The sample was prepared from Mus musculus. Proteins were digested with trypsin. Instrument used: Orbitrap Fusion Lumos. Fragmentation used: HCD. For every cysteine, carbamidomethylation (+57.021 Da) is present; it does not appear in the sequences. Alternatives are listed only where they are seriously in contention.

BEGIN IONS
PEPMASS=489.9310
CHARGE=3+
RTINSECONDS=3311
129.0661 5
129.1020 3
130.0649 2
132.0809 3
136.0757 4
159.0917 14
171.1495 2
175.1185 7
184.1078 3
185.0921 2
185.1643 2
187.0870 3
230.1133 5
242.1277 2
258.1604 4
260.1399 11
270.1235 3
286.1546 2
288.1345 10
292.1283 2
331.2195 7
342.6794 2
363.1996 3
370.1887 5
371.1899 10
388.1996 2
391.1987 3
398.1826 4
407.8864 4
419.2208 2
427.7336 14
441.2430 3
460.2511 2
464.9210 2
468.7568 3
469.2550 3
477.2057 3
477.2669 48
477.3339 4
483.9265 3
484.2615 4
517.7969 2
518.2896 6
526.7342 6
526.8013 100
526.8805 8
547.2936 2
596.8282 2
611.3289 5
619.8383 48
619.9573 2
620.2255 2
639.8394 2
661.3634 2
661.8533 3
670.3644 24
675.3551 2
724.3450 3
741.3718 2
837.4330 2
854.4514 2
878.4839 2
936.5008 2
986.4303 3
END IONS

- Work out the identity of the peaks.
  y1 175.1185
y2 331.2195
y4 547.2936
y5²⁺ 342.6794
y6 741.3718
y6²⁺ 371.1899
y7 854.4514
y7²⁺ 427.7336
y8²⁺ 477.2669
y9²⁺ 526.8013
y10²⁺ 619.8383
y11²⁺ 670.3644
b2 129.0661
b3 230.1133
y6-NH3 724.3450
y7-NH3 837.4330
y7-NH3²⁺ 419.2208
y8-NH3 936.5008
y8-NH3²⁺ 468.7568
y9-H2O²⁺ 517.7969
y9-NH3²⁺ 518.2896
y10-NH3²⁺ 611.3289
y11-H2O²⁺ 661.3634
y11-NH3²⁺ 661.8533
b4-H2O 398.1826
prec-H2O³⁺ 483.9265
int WV-CO 258.1604
int TW-CO 260.1399
int TW-H2O 270.1235
int WV 286.1546
int TW 288.1345
imm W 159.0917
y8-NH3²⁺ iso1 469.2550
prec-H2O³⁺ iso1 484.2615

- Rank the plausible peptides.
  GATWVVLGHSERR
Posterior probability: 99%

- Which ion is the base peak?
  Peak m/z 526.8013 -> y9²⁺: the last 9 residues (VVLGHSERR), charge 2+.